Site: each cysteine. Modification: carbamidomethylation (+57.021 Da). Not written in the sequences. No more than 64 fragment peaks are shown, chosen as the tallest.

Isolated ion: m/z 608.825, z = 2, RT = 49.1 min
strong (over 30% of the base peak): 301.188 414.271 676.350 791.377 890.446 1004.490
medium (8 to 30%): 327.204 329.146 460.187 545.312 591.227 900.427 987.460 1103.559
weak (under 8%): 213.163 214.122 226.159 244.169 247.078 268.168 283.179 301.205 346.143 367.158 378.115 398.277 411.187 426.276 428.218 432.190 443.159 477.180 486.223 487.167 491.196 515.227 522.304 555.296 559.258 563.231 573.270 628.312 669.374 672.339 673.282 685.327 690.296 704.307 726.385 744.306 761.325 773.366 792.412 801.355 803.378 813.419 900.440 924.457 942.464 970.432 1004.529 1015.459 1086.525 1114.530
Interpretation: IVNVDMMLGPK
Certainty: 99%
Chemical formula: C53H93N13O15S2
Monoisotopic mass: 1215.6356 Da
Intensity explained: 78%
Bond coverage: 9 of 10
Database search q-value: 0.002
Measured neutral mass: 1215.635 Da
Cleavage: one end was not made by the enzyme
Order not shown by the fragments: P10-K11
Peak identities: 244.169 (y2 +PK); 301.188 (y3 +G); 414.271 (y4 +L); 545.312 (y5 +M); 676.350 (y6 +M); 791.377 (y7 +D); 890.446 (y8 +V); 1004.490 (y9 +N); 1103.559 (y10 +V); 213.163 (b2 +IV); 327.204 (b3 +N); 426.276 (b4 +V); 672.339 (b6 +DM); 803.378 (b7 +M); 283.179 (y3-H2O); 773.366 (y7-H2O); 987.460 (y9-NH3); 1086.525 (y10-NH3); 398.277 (a4); 268.168 (int LGP); 329.146 (int NVD); 346.143 (int VDM); 378.115 (int DMM); 460.187 (int NVDM); 491.196 (int DMML)

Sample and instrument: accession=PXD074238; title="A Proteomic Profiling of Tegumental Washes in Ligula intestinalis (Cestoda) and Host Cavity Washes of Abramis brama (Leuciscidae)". The study characterises the host–parasite interface between Ligula intestinalis plerocercoids and their fish host, the common bream. Proteomes of tegumental washes from the parasite surface and of body cavity washes from infected and uninfected bream were compared, with each sample run in duplicate. Digestion: trypsin. Instrument = timsTOF Pro.